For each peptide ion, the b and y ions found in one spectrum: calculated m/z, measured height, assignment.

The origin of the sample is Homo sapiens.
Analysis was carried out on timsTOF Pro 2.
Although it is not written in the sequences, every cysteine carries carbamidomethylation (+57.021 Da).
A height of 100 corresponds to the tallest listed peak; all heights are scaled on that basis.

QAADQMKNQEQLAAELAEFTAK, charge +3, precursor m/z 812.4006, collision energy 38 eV
pic 386.167 / 62 <b(4)>
pic 444.206 / 72 <b(8)^2+>
pic 466.266 / 36 <y(4)>
pic 508.235 / 17 <b(9)^2+>
pic 514.226 / 41 <b(5)>
pic 572.756 / 38 <b(10)^2+>
pic 595.309 / 75 <y(5)>
pic 636.786 / 91 <b(11)^2+>
pic 666.346 / 36 <y(6)>
pic 693.328 / 69 <b(12)^2+>
pic 779.430 / 16 <y(7)>
pic 828.886 / 100 <b(15)^2+>
pic 831.920 / 70 <y(15)^2+>
pic 908.472 / 17 <y(8)>
pic 979.509 / 17 <y(9)>
pic 1015.463 / 19 <b(9)>
pic 1050.547 / 77 <y(10)>
pic 1118.549 / 20 <y(20)^2+>
pic 1163.631 / 70 <y(11)>
pic 1272.564 / 16 <b(11)>
pic 1291.689 / 17 <y(12)>
pic 1662.833 / 52 <y(15)>

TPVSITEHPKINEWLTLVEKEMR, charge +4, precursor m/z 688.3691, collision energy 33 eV
pic 282.152 / 100 <y(4)^2+>
pic 306.159 / 14 <y(2)>
pic 385.208 / 19 <b(4)>
pic 396.208 / 67 <y(6)^2+>
pic 503.273 / 61 <y(8)^2+>
pic 559.816 / 39 <y(9)^2+>
pic 563.297 / 59 <y(4)>
pic 599.340 / 36 <b(6)>
pic 652.855 / 35 <y(10)^2+>
pic 692.340 / 87 <y(5)>
pic 791.408 / 35 <y(6)>
pic 873.465 / 71 <b(15)^2+>
pic 904.492 / 57 <y(7)>
pic 943.514 / 71 <y(15)^2+>
pic 1005.540 / 30 <y(8)>
pic 1118.624 / 14 <y(9)>

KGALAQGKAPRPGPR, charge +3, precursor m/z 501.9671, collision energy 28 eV
pic 329.193 / 35 <y(3)>
pic 539.828 / 40 <b(11)^2+>
pic 588.354 / 100 <b(12)^2+>
pic 624.370 / 21 <y(12)^2+>
pic 626.362 / 27 <b(7)>
pic 1078.648 / 5 <b(11)>
pic 1175.701 / 23 <b(12)>

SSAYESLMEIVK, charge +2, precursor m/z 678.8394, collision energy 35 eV
pic 246.108 / 20 <b(3)>
pic 246.181 / 18 <y(2)>
pic 359.265 / 23 <y(3)>
pic 409.172 / 11 <b(4)>
pic 488.308 / 23 <y(4)>
pic 538.214 / 6 <b(5)>
pic 619.348 / 77 <y(5)>
pic 625.246 / 5 <b(6)>
pic 732.432 / 23 <y(6)>
pic 738.330 / 2 <b(7)>
pic 819.464 / 100 <y(7)>
pic 869.371 / 8 <b(8)>
pic 948.507 / 81 <y(8)>
pic 998.414 / 2 <b(9)>
pic 1111.570 / 37 <y(9)>
pic 1182.608 / 12 <y(10)>
pic 1269.640 / 3 <y(11)>

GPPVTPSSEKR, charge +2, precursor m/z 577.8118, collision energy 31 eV
pic 252.134 / 11 <b(3)>
pic 303.214 / 54 <y(2)>
pic 452.250 / 60 <b(5)>
pic 549.303 / 12 <b(6)>
pic 703.373 / 73 <y(6)>
pic 804.421 / 41 <y(7)>
pic 903.489 / 61 <y(8)>
pic 980.505 / 20 <b(10)>
pic 1000.542 / 100 <y(9)>

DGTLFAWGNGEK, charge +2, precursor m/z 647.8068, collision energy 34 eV
pic 274.103 / 69 <b(3)>
pic 333.177 / 72 <y(3)>
pic 447.220 / 40 <y(4)>
pic 504.241 / 33 <y(5)>
pic 534.256 / 100 <b(5)>
pic 605.293 / 44 <b(6)>
pic 690.321 / 32 <y(6)>
pic 761.358 / 85 <y(7)>
pic 908.426 / 96 <y(8)>
pic 1021.510 / 13 <y(9)>

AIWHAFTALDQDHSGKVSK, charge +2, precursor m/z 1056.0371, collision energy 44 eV
pic 579.304 / 14 <b(5)>
pic 742.421 / 100 <y(7)>
pic 898.457 / 28 <b(8)>
pic 985.506 / 56 <y(9)>
pic 1011.541 / 30 <b(9)>
pic 1126.568 / 14 <b(10)>
pic 1369.654 / 15 <b(12)>
pic 1532.770 / 87 <y(14)>

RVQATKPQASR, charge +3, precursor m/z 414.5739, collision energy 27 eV
pic 333.188 / 13 <y(3)>
pic 384.235 / 100 <b(3)>
pic 455.267 / 33 <b(8)^2+>
pic 455.272 / 55 <b(4)>
pic 461.247 / 39 <y(4)>
pic 556.320 / 79 <b(5)>
pic 558.299 / 88 <y(5)>
pic 684.415 / 84 <b(6)>

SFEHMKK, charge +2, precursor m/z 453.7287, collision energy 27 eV
pic 406.248 / 100 <y(3)>
pic 501.209 / 86 <b(4)>
pic 543.307 / 13 <y(4)>
pic 632.250 / 15 <b(5)>
pic 672.350 / 60 <y(5)>
pic 760.345 / 17 <b(6)>